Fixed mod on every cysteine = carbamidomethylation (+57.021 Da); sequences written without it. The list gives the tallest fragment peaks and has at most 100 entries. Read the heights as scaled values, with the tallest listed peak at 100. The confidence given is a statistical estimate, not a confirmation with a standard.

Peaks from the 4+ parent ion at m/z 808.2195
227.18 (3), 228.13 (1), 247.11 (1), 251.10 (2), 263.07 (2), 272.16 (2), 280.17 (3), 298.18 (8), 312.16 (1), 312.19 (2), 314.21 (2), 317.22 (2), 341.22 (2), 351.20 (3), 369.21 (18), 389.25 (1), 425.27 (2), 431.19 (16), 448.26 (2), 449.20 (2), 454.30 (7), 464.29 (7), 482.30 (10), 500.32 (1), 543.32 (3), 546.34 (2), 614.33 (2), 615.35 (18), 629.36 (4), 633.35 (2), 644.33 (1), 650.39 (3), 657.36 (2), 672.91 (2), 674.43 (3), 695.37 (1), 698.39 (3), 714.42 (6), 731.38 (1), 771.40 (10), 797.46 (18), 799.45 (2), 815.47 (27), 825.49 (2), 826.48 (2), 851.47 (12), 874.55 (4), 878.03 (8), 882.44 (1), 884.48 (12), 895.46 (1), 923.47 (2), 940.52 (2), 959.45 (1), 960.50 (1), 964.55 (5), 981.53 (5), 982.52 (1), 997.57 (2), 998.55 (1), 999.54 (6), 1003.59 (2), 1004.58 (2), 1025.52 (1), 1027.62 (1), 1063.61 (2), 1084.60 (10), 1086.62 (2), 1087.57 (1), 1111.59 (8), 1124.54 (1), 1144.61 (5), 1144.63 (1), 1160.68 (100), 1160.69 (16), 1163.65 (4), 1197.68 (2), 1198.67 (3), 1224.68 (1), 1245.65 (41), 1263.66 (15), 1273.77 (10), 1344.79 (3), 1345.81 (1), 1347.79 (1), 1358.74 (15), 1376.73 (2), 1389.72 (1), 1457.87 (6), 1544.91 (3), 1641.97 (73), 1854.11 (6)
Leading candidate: TPLLGFSVPSYTLVLPSLALPVLHVPETLR, probability 99%
Mods: none
Molecular formula: C154H249N35O40
Calculated mass: 3228.8526 Da
Error: -1.1 ppm
Cleavages seen: 21 of 29
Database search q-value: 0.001
Protein: Apolipoprotein B-100 (apoba, A0A8N7T7N7)
Protein's organism: Danio rerio
Residues whose order the peaks leave open: T1-L3, S7-V8, P9-S10, Y11-T12, P26-E27, T28-R30
Ion assignments:
227.18  internal LL
251.10  internal SY
272.16  internal SLA
280.17  internal LPS-H2O
298.18  internal LPS
312.19  b3
314.21  internal TLV
369.21  internal PSLA
389.25  y3
425.27  b4
449.20  internal PSYT
454.30  a5
464.29  b5-H2O
482.30  b5
546.34  internal PVLHV
615.35  y5
629.36  b6
672.91  y12^2
698.39  b7-H2O
714.42  y6
797.46  b8-H2O
815.47  b8
851.47  y7
878.03  y16^2
964.55  y8
981.53  b10-H2O
999.54  b10
1063.61  y9
1144.61  b11-H2O
1160.68  y10
1245.65  b12-H2O
1263.66  b12
1273.77  y11
1344.79  y12
1347.79  b26-H2O^2
1358.74  b13-H2O
1376.73  b13
1457.87  y13
1544.91  y14
1641.97  y15
1854.11  y17

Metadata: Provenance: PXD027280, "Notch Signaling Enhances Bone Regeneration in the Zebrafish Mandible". The sample material stems from Danio rerio. The sample: material: regenerating mandible tissue. Protease used: trypsin. Acquisition was done on Q Exactive HF. The peak lists were processed by MaxQuant, which moves fragments of known charge to their 1+ m/z.